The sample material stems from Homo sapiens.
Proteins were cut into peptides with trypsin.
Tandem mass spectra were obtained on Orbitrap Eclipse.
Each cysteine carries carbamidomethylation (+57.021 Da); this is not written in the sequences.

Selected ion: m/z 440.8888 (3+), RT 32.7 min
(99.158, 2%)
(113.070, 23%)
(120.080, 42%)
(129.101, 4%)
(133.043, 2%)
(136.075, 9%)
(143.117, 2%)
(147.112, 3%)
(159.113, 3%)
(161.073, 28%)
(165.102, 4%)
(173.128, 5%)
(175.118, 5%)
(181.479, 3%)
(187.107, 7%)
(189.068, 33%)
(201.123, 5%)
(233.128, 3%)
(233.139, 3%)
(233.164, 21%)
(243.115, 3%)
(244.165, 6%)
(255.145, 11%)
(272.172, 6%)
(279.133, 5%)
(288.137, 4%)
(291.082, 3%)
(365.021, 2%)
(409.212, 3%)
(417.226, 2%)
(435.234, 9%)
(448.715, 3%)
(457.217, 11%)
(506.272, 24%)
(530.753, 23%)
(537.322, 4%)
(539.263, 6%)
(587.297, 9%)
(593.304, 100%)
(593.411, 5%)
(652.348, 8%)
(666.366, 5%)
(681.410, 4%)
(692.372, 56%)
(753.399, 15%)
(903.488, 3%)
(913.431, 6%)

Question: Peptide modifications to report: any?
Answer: No, none.

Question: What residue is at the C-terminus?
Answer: Lysine (K)

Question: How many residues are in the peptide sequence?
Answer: 10 amino acid residues.

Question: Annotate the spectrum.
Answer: 147.112 = y1, 244.165 = y2, 537.322 = y4, 666.366 = y5, 753.399 = y6, 913.431 = y7, 457.217 = y7(2+), 530.753 = y8(2+), 587.297 = y9(2+), 129.101 = y1-H2O, 233.164 = a2, 120.080 = imm F, 133.043 = imm C(cam)

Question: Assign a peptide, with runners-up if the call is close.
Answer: FLFCSEHRPK, very high

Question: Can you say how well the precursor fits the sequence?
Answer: Theory gives m/z 440.8888; the error is then +0.1 ppm.

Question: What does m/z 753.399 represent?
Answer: At m/z 753.399: y6, corresponding to the last 6 residues (SEHRPK), charge 1+.

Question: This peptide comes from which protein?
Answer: High mobility group protein B2 (HMGB2, P26583), residues 103 to 112.